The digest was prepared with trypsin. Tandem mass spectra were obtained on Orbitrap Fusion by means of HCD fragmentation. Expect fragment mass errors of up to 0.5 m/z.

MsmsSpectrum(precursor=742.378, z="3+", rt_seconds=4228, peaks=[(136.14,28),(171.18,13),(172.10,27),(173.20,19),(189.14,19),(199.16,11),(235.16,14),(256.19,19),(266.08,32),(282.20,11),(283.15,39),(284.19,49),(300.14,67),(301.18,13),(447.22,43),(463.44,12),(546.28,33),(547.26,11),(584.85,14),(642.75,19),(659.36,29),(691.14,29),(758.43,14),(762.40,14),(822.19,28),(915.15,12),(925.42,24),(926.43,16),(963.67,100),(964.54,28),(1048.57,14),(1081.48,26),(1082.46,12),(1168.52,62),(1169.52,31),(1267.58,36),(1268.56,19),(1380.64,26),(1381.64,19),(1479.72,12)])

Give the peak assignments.
963.67 -> y17^2; 300.14 -> b3; 1168.52 -> y11; 1267.58 -> y12; 1169.52 -> y11 M+1; 691.14 -> y13^2 or y6; 136.14 -> Y immonium; 822.19 -> y15^2; 172.10 -> b2; 1380.64 -> y13; 1081.48 -> y10; 925.42 -> y8; 1268.56 -> y12 M+1; 642.75 -> y17^3; 1381.64 -> y13 M+1; 926.43 -> y8 M+1; 762.40 -> y7; 584.85 -> y11^2; 1082.46 -> y10 M+1; 463.44 -> y8^2; 915.15 -> y16^2; 1479.72 -> y14; 199.16 -> b4^2

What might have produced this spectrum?
NGQPWYVLVSGVYASKEEAK
Estimated probability: 99%
Could also be: none

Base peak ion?
The ion y17^2 gives the peak at m/z 963.67; it corresponds to the last 17 residues (PWYVLVSGVYASKEEAK), charge 2+.

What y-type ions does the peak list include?
y7, y8, y10, y11, y12, y13, y14, y15, y16 and y17.

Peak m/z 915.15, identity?
mz=915.15; ion=y16^2; description=the last 16 residues (WYVLVSGVYASKEEAK), charge 2+